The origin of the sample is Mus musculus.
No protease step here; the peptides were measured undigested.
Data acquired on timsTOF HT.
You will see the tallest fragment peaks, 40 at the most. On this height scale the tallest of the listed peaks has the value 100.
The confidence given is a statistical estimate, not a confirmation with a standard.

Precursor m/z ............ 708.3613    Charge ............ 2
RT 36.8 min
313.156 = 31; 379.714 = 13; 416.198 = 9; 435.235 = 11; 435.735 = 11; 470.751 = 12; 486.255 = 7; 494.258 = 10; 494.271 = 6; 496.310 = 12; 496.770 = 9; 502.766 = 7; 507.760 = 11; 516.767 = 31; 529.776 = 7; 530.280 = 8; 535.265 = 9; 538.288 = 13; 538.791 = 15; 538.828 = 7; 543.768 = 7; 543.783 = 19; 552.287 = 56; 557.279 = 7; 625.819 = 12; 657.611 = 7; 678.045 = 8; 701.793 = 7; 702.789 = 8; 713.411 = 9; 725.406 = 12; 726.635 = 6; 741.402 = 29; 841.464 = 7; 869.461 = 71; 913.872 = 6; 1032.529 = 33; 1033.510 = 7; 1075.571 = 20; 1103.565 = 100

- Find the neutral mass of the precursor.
  1414.708 Da, calculated as (m/z − 1.00728) × 2.

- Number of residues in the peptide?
  Peptide length = 13 residues.

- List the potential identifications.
  - GSGQARALQYAFF (99%)

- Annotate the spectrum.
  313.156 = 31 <y2>; 379.714 = 13 <?>; 416.198 = 9 <?>; 435.235 = 11 <b9^2>; 435.735 = 11 <b9^2 M+1>; 470.751 = 12 <?>; 486.255 = 7 <?>; 494.258 = 10 <?>; 494.271 = 6 <?>; 496.310 = 12 <?>; 496.770 = 9 <?>; 502.766 = 7 <?>; 507.760 = 11 <b10-H2O^2>; 516.767 = 31 <b10^2>; 529.776 = 7 <?>; 530.280 = 8 <?>; 535.265 = 9 <?>; 538.288 = 13 <?>; 538.791 = 15 <?>; 538.828 = 7 <?>; 543.768 = 7 <b11-NH3^2>; 543.783 = 19 <?>; 552.287 = 56 <b11^2>; 557.279 = 7 <b6>; 625.819 = 12 <b12^2>; 657.611 = 7 <?>; 678.045 = 8 <?>; 701.793 = 7 <?>; 702.789 = 8 <?>; 713.411 = 9 <a8>; 725.406 = 12 <?>; 726.635 = 6 <?>; 741.402 = 29 <b8>; 841.464 = 7 <a9>; 869.461 = 71 <b9>; 913.872 = 6 <?>; 1032.529 = 33 <b10>; 1033.510 = 7 <?>; 1075.571 = 20 <a11>; 1103.565 = 100 <b11>

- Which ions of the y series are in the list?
  y2.